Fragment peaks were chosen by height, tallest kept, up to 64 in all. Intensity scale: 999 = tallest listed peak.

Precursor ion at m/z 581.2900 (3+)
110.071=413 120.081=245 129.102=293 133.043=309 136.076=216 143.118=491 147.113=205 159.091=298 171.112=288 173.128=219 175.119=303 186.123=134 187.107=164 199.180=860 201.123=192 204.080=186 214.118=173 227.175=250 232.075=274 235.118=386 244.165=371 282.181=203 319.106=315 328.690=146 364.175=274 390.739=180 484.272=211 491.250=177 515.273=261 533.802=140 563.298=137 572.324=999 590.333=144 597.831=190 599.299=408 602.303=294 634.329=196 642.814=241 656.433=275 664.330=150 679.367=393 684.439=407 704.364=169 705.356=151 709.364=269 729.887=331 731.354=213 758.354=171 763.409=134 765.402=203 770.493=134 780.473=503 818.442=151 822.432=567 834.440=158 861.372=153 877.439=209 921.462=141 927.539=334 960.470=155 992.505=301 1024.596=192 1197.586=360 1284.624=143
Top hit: LLC(+57.02)ASPDYLAAHGEPK, firm, 99%
PTMs: carbamidomethylation on C3; Chemical formula: C77H120N20O24S; Calculated monoisotopic mass: 1740.8505 Da; Precursor error: -1.3 ppm; Matched intensity: 29%; Bond coverage: 7 of 15; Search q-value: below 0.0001
Peak assignments: 110.071: immonium H, 129.102: y1-H2O, 133.043: immonium C(cam), 136.076: immonium Y, 147.113: y1, 187.107: y3²⁺, 199.180: a2, 227.175: b2, 244.165: y2, 319.106: internal-C(+57.02)AS, 599.299: y11²⁺, 642.814: y12²⁺, 709.364: y7, 758.354: y14²⁺, 1197.586: y11, 1284.624: y12

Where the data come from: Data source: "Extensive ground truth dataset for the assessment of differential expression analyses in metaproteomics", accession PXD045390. Digest: trypsin. Acquisition details: instrument Orbitrap Exploris 480, fragmentation HCD.